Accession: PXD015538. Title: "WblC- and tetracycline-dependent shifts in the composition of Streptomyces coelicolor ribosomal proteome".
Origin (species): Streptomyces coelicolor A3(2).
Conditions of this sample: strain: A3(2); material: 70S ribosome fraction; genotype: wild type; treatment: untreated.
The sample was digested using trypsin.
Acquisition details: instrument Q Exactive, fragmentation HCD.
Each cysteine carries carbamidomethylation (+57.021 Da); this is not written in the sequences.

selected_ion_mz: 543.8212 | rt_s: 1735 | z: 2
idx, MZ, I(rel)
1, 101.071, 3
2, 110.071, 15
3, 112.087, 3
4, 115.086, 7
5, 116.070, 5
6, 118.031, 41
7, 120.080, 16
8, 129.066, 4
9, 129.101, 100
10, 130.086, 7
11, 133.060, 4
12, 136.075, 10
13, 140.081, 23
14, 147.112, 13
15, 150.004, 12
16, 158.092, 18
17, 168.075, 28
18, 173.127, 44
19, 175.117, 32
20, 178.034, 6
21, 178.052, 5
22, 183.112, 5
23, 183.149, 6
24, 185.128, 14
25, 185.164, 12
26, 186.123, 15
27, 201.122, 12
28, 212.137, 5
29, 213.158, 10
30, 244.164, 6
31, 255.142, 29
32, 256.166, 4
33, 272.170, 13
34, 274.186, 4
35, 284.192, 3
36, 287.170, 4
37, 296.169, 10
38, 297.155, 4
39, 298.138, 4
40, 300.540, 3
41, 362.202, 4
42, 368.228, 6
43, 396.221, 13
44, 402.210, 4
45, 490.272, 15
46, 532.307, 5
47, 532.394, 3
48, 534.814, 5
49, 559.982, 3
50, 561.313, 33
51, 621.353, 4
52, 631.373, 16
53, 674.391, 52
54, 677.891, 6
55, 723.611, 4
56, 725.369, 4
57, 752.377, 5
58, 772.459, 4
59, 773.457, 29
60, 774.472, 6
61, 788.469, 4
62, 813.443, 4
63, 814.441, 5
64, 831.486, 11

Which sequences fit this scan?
{"QGKVIAAFPR": 0.99}

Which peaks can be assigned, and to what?
y6+ = 674.391; y5+ = 561.313; y1+ = 175.117; y2-NH3+ = 255.142; y7+ = 773.457; b2-H2O+ = 168.075; a2+ = 158.092; Imm-F = 120.080; y4+ = 490.272; y2+ = 272.170; b4-NH3+ = 396.221; b3-H2O+ = 296.169; precursor-H2O++ = 534.814; b3-NH3+ = 297.155; y3-NH3+ = 402.210; Imm-R-NH3 = 112.087; a1+ = 101.071; internal VIA = 284.192

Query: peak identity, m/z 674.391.
The ion at m/z 674.391 is y6+, corresponding to the last 6 residues (IAAFPR), charge 1+.

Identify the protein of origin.
Large ribosomal subunit protein uL24 (rplX, Q9L0C9), residues 20 to 29.

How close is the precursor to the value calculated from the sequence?
m/z (calc) = 543.8246; error = -6.2 ppm.